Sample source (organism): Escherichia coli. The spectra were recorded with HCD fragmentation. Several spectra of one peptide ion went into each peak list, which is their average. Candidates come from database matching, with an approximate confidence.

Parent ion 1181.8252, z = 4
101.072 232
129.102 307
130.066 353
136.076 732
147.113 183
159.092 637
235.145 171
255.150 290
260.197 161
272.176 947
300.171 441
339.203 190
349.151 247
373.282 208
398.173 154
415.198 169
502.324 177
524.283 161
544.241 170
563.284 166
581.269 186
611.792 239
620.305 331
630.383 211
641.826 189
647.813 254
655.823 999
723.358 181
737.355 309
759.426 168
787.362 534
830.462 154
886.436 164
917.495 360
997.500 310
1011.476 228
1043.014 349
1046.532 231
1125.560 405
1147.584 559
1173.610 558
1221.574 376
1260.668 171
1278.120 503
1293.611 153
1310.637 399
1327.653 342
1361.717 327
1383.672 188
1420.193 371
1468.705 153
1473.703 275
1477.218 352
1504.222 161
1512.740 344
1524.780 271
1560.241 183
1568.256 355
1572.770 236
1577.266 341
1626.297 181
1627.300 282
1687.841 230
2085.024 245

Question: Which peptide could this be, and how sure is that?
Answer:
- WLDEKDPLQNAYVQANGQVINQDPYHYYTITESAEQELIK - confident, 99%

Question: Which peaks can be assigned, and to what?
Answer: {"y1": 147.113, "y2": 260.197, "y3": 373.282, "y4": 502.324, "y5": 630.383, "y6": 759.426, "y7": 830.462, "y8": 917.495, "y9": 1046.532, "y10": 1147.584, "y11": 1260.668, "y12": 1361.717, "y13": 1524.780, "y14": 1687.841, "y17": 2085.024, "y17²⁺": 1043.014, "y20²⁺": 1221.574, "y21²⁺": 1278.120, "y22²⁺": 1327.653, "y24²⁺": 1420.193, "y25²⁺": 1477.218, "y26²⁺": 1512.740, "y28²⁺": 1626.297, "b2": 300.171, "b3": 415.198, "b4": 544.241, "b6": 787.362, "b8": 997.500, "b9": 1125.560, "b9²⁺": 563.284, "b10²⁺": 620.305, "b11": 1310.637, "b11²⁺": 655.823, "b12": 1473.703, "b12²⁺": 737.355, "b13": 1572.770, "b15²⁺": 886.436, "y1-H2O": 129.102, "y25-NH3²⁺": 1468.705, "y26-NH3²⁺": 1504.222, "y27-NH3²⁺": 1568.256, "b10-NH3²⁺": 611.792, "b11-NH3": 1293.611, "a2": 272.176, "int. PLQ": 339.203, "int. NAY": 349.151, "int. PLQNA": 524.283, "immonium Q": 101.072, "immonium Y": 136.076, "immonium W": 159.092}